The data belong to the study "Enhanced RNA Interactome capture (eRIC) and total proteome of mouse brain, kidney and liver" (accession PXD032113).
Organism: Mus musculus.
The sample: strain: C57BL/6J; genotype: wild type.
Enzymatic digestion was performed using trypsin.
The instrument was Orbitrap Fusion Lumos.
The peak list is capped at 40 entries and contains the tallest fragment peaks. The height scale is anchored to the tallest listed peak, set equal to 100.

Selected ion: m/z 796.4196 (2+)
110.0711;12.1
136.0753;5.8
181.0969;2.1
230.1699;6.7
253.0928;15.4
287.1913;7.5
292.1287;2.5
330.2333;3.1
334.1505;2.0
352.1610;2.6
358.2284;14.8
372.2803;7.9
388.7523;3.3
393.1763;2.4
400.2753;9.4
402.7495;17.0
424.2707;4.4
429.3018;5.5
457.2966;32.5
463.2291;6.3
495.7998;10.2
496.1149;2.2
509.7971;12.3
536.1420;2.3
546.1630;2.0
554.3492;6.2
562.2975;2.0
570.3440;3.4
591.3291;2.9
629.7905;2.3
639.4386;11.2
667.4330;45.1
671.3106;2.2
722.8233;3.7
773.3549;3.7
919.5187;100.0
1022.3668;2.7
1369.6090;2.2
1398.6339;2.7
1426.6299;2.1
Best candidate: [+229.1629]-QVPIHDVYQTY
Probability: 99%
Could also be: -
Elemental formula: C71[13C]4H111N16[15N]O21
Precursor mass error: +0.1 ppm
Matched intensity: 80%
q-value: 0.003
From protein: RNA-binding protein 47 (Rbm47, Q91WT8)
Location: 580-590
Organism: Mus musculus
Precursor neutral mass: 1590.825 Da
Termini: one end was not made by the enzyme
Order taken from the database: Q9-Y11
Marked peaks:
imm H: 110.0711
imm Y: 136.0753
intact tag: 230.1699
internal HD: 253.0928
internal YQ: 292.1287
a1: 330.2333
internal HDV: 352.1610
b1: 358.2284
y3-H2O: 393.1763
b5^2: 402.7495
a2: 429.3018
b2: 457.2966
internal PIHD: 463.2291
b7^2: 509.7971
b3: 554.3492
internal PIHDV: 562.2975
b8^2: 591.3291
a4: 639.4386
b4: 667.4330
b6: 919.5187